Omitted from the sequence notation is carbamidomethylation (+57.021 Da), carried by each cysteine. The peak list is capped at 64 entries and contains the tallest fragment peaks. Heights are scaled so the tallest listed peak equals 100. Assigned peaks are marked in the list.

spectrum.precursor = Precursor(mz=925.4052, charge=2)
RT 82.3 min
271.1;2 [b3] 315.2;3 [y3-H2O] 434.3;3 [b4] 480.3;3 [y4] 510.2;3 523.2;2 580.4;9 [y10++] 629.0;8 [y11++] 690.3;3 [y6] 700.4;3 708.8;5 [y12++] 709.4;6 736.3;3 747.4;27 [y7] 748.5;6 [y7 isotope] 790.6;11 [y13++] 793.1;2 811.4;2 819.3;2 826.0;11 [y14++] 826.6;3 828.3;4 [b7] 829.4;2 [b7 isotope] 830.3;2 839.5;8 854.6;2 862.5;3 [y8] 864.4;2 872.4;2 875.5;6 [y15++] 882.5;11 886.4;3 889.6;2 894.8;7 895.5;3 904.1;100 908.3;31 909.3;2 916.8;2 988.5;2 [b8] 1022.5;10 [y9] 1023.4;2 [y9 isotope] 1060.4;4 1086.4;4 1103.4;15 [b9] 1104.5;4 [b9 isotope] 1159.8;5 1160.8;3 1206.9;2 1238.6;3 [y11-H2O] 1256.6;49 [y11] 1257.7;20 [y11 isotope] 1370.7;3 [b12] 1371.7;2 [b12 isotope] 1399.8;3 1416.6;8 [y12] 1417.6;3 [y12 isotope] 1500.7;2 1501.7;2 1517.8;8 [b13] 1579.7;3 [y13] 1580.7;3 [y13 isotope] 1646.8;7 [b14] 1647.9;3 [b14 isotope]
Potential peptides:
1) [+43.0058]-GVAYCPHCDGPLFEGK	good, 85%
Modifications: carbamylation on the N-terminus; Chemical formula: C80H116N22O25S2; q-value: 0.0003; Protein: NADH dehydrogenase (ahpF, P42974); Protein positions: 333-348; Protein's organism: Bacillus subtilis; Measured neutral mass: 1848.796 Da; Order taken from the database: P11-L12, G15-K16

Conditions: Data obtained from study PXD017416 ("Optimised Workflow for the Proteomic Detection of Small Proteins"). Derived from Bacillus subtilis subsp. subtilis str. 168. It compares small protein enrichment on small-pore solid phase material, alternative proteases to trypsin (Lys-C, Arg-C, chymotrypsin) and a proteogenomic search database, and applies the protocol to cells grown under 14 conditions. Cleaved with trypsin. The fragmentation method was CID. Fragment masses are of low resolution, good to about 0.5 m/z.